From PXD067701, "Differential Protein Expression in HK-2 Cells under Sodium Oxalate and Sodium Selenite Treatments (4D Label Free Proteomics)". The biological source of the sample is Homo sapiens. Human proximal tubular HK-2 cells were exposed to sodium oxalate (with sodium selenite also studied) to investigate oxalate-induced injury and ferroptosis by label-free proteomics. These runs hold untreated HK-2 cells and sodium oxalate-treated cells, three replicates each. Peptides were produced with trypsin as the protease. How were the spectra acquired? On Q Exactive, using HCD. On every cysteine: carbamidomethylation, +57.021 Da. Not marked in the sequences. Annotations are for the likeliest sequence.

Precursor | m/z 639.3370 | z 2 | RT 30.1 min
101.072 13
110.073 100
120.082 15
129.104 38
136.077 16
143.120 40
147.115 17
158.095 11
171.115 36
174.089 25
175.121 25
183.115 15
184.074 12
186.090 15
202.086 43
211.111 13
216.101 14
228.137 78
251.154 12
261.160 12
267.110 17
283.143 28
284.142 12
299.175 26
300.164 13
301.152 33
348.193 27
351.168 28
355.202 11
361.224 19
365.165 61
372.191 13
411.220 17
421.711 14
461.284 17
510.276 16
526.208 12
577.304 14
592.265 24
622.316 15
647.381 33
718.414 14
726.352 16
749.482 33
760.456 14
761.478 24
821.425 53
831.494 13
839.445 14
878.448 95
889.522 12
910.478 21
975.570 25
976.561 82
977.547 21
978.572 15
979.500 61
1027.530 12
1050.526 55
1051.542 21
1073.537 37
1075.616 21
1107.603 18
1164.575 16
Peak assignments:
ion	m/z
imm(F)	120.08
y1-NH3	158.10
y1	175.12
b2-NH3	211.11
b2	228.14
b3	299.18
y3	361.22
y7 2+	411.22
y5	577.30
y7	821.43
y8	878.45
y9	979.50
y10	1050.53
y11	1164.58
Leading candidate: INATGPFTDSVR
Confidence: firm
Other contenders: none found
Modifications: none; Chemical formula: C55H88N16O19; Calculated monoisotopic mass: 1276.6412 Da; Error: +14.3 ppm; Intensity explained: 30%; Bond coverage: 8 of 11; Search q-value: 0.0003; From protein: Glycerol-3-phosphate dehydrogenase, mitochondrial (GPD2, P43304); Neutral mass: 1276.659 Da; Cleavage: one end was not made by the enzyme; Order not shown by the fragments: P6-F7, T8-D9, S10-V11